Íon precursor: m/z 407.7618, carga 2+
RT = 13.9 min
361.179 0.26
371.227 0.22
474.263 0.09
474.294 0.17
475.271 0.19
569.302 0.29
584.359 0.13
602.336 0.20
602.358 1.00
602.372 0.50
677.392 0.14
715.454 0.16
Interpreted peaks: y3 = 361.18, y4 = 474.26, y5 = 602.36, y6 = 715.45, y5-H2O = 584.36, KIE internal = 371.23
Plausible peptides: {"VLKIEGR": 0.99}
Elemental formula: C36H67N11O10
Monoisotopic mass: 813.5072 Da
Precursor error: +2.2 ppm
Matched intensity: 56%
Precursor neutral mass: 813.509 Da

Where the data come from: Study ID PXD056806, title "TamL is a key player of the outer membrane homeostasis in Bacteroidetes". The sample was taken from Flavobacterium johnsoniae. Experimental condition: medium: CYE medium. The digestion used trypsin. Tandem mass spectra were obtained on timsTOF Pro.